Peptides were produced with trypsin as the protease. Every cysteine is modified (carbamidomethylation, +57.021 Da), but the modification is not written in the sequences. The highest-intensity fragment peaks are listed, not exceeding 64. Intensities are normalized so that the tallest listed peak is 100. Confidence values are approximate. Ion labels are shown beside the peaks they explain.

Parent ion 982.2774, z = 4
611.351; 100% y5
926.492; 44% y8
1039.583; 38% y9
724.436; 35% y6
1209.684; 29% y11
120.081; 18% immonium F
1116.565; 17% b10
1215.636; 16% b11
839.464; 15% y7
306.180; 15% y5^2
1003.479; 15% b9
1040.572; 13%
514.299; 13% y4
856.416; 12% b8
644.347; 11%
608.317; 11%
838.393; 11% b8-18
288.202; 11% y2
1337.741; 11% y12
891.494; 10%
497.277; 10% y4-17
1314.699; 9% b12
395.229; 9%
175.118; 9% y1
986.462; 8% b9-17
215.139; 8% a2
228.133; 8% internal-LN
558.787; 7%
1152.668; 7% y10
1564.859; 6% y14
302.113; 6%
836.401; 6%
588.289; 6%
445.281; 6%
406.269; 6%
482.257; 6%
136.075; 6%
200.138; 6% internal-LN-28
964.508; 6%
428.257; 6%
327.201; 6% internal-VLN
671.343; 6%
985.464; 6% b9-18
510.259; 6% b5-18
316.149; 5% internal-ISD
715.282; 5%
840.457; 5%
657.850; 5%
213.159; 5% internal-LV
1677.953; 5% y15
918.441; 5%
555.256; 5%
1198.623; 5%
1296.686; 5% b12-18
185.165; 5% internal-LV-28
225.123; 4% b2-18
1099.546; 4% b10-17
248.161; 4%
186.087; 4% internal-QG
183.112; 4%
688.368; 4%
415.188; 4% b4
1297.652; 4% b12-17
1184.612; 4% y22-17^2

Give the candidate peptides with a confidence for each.
ELDGIDNVFLVVLNFGESSTVLNLQGIISDLPPELR (confident)

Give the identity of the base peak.
m/z 611.351 is labelled y5, which refers to the last 5 residues (PPELR), charge 1+.

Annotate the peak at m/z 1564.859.
m/z 1564.859 is y14: the last 14 residues (NLQGIISDLPPELR), charge 1+.

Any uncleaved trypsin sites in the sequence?
No missed cleavages.